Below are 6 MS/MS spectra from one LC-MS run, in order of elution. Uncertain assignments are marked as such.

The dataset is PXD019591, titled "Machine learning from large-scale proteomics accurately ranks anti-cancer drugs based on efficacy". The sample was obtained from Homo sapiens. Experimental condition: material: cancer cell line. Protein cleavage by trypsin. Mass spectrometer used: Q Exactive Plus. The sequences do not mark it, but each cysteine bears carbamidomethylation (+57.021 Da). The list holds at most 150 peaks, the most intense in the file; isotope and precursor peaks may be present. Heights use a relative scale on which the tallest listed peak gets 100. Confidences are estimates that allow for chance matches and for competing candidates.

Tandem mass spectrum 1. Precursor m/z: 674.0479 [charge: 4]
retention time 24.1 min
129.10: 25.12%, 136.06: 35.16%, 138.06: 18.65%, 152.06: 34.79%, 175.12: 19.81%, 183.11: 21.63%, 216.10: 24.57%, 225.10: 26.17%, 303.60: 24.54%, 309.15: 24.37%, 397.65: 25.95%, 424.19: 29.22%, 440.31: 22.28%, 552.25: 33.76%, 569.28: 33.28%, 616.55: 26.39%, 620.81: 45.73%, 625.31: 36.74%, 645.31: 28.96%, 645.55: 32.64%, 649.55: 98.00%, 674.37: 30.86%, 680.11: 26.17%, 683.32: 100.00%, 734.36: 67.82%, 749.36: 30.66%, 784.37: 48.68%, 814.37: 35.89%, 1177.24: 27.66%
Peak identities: 175.12 y1, 216.10 internal SQ, 225.10 b2, 424.19 b4, 552.25 b5, 569.28 y5, 649.55 parent-H3PO4++++, 683.32 y6, 734.36 y13++, 749.36 b7-H3PO4, 784.37 y7
Match: HSQAQS(ph)KPTT(ph)PEKTDLTNGEHAR
Assignment confidence: 0.60
Lower-ranked matches: HSQAQS(ph)KPT(ph)TPEKTDLTNGEHAR - 0.15; HSQAQSKPT(ph)T(ph)PEKTDLTNGEHAR - 0.10
The doubt is over which residue is modified.
From protein: Brefeldin A-inhibited guanine nucleotide-exchange protein 2 (ARFGEF2, Q9Y6D5) | Organism: Homo sapiens | Observed mass: 2692.162 Da

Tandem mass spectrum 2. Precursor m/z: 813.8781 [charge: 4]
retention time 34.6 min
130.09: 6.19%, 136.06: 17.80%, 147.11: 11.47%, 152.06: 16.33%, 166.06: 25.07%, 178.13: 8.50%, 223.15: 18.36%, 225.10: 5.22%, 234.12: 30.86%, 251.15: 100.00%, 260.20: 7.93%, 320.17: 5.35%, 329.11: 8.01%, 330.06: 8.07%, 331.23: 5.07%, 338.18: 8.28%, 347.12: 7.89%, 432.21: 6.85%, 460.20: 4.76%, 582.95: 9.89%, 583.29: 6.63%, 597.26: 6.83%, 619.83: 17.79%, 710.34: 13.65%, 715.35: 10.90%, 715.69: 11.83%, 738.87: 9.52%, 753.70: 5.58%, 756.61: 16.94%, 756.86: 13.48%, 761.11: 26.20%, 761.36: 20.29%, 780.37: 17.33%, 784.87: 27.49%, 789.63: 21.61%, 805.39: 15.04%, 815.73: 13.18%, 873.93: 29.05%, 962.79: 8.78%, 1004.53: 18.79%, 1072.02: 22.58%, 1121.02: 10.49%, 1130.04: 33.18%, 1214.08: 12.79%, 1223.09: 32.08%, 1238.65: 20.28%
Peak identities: 130.09 y1-NH3, 147.11 y1, 223.15 a2, 225.10 internal HS, 251.15 b2, 260.20 y2, 320.17 b3-H2O, 331.23 y3, 338.18 b3, 347.12 internal SDSG, 582.95 y16+++, 583.29 y16+++ isotope, 597.26 b6, 619.83 y12++, 710.34 b7, 738.87 y14-H2O++, 805.39 y15++, 873.93 y16++, 1004.53 y10, 1130.04 y21-H3PO4++, 1223.09 y23-H3PO4++, 1238.65 y12
Match: LHSDSGISVDS(ph)QSLHDQQPHTQTASGQALK
Assignment confidence: 0.55
Lower-ranked matches: LHSDSGISVDSQS(ph)LHDQQPHTQTASGQALK - 0.30; LHSDSGIS(ph)VDSQSLHDQQPHTQTASGQALK - 0.05
The doubt is over which residue is modified.
From protein: Tumor necrosis factor receptor superfamily member 16 (NGFR, P08138) | Organism: Homo sapiens | Observed mass: 3251.483 Da

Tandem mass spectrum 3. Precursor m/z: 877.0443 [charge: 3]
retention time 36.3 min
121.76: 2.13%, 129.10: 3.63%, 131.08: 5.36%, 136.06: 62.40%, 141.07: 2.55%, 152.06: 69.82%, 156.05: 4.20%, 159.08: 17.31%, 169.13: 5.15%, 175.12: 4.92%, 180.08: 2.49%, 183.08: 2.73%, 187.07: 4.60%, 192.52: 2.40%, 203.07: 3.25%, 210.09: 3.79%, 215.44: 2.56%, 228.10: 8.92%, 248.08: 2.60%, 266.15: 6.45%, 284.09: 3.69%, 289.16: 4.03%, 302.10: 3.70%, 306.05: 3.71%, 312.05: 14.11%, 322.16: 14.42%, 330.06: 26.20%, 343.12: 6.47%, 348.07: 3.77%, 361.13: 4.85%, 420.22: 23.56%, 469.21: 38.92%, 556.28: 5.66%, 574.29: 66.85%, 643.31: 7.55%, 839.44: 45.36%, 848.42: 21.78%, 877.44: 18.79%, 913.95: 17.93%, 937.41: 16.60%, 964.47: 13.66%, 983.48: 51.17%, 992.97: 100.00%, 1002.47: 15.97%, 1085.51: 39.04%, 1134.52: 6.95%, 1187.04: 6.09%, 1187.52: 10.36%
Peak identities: 131.08 a2, 141.07 b2-H2O, 159.08 b2, 175.12 y1, 187.07 internal GE, 203.07 internal SD, 228.10 b3-H2O, 284.09 internal DGE-H2O, 289.16 y2, 302.10 internal DGE, 322.16 y6-H3PO4++, 343.12 b4-H2O, 361.13 b4, 420.22 y8-H3PO4++, 469.21 y8++, 556.28 y5-H2O, 574.29 y5, 643.31 y6-H3PO4, 839.44 y8-H3PO4, 848.42 y17-H3PO4++, 913.95 y18-H3PO4++, 937.41 y8, 964.47 y19-H3PO4++, 983.48 y10-H3PO4, 992.97 y20-H3PO4++, 1187.04 y24-H3PO4++
Match: ASSDGEGTMSRPASVDGSPVS(ph)PSTNR
Assignment confidence: 0.90
Lower-ranked matches: none
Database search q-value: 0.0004 | From protein: Insulin receptor substrate 1 (IRS1, P35568) | Organism: Homo sapiens | Observed mass: 2628.111 Da

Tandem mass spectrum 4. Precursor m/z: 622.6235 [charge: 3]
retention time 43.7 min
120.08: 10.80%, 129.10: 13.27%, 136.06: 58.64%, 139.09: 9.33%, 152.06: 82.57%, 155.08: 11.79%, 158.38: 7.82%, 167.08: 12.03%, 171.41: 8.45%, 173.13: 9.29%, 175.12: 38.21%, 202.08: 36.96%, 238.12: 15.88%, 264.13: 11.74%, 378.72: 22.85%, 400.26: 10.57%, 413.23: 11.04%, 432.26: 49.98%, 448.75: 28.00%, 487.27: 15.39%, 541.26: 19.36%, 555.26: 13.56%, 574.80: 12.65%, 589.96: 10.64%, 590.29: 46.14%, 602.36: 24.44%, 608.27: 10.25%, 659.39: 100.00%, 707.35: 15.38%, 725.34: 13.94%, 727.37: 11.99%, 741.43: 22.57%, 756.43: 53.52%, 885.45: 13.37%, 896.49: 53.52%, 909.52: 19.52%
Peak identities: 155.08 internal PG, 175.12 y1, 202.08 b2, 378.72 y8++, 413.23 y9-H3PO4++, 432.26 y4, 448.75 y10-H3PO4++, 555.26 b11-H3PO4++, 589.96 parent-H3PO4+++, 602.36 y6, 608.27 b6-H2O, 659.39 y7, 707.35 b7-H2O, 727.37 y15-H3PO4++, 756.43 y8, 896.49 y10-H3PO4
Match: SNIHSSVM(ox)AS(ph)PGGLSAVR
Assignment confidence: 0.99
Lower-ranked matches: none
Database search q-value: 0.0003 | From protein: Anillin (ANLN, Q9NQW6) | Organism: Homo sapiens | Observed mass: 1864.849 Da

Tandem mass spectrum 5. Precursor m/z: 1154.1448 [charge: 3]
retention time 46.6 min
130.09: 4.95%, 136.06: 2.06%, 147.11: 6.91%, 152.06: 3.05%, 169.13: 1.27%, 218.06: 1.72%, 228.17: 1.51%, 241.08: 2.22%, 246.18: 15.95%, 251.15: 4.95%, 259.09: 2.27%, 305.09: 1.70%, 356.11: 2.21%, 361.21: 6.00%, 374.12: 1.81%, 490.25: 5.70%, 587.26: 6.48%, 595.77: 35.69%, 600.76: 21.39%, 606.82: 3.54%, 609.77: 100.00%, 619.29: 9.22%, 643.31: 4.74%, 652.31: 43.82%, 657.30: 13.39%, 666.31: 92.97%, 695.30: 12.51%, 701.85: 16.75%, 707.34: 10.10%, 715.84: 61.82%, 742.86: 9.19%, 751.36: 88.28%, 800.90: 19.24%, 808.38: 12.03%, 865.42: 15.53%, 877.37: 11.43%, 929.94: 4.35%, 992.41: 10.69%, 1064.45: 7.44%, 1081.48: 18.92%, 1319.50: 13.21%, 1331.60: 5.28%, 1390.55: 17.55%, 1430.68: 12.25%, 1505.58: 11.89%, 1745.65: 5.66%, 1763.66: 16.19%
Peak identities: 130.09 y1-NH3, 147.11 y1, 218.06 b2, 228.17 y2-H2O, 246.18 y2, 305.09 b3, 356.11 internal EED-H2O, 361.21 y3, 374.12 internal EED, 490.25 y4, 600.76 b12-NH3++, 619.29 y5, 657.30 b13-NH3++, 695.30 b7, 808.38 b8, 877.37 y7, 992.41 y8, 1319.50 y11-H3PO4, 1390.55 y12-H3PO4, 1505.58 y13-H3PO4, 1763.66 y15-H3PO4
Match: CGSGPVHISGQHLVAVEEDAES(ph)EDEEEEDVK
Assignment confidence: 0.99
Lower-ranked matches: none
From protein: Nucleophosmin (NPM1, P06748) | Organism: Homo sapiens | Observed mass: 3459.413 Da

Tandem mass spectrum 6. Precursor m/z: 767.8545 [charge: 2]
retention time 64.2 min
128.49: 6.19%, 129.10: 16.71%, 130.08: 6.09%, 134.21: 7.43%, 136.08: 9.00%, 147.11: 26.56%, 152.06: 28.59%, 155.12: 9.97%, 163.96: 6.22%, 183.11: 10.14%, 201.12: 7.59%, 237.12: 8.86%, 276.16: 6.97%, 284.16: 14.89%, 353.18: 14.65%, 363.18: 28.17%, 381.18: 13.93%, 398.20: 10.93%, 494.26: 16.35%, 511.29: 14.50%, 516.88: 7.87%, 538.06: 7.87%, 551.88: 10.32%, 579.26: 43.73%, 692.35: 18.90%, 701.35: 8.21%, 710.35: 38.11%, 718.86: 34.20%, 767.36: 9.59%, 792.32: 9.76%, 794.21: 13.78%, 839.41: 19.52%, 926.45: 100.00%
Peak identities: 129.10 y1-H2O, 130.08 y1-NH3, 147.11 y1, 183.11 b2-H2O, 201.12 b2, 276.16 y2, 284.16 b3-H3PO4, 363.18 y3, 398.20 b4-H3PO4, 511.29 b5-H3PO4, 579.26 y5, 692.35 y6, 718.86 parent-H3PO4++, 839.41 y7, 926.45 y8
Match: SLT(ph)NLSFLTDSEK
Assignment confidence: 0.75
Lower-ranked matches: S(ph)LTNLSFLTDSEK - 0.20
The doubt is over which residue is modified.
From protein: Neuron navigator 1 (NAV1, Q8NEY1) | Organism: Homo sapiens | Observed mass: 1533.694 Da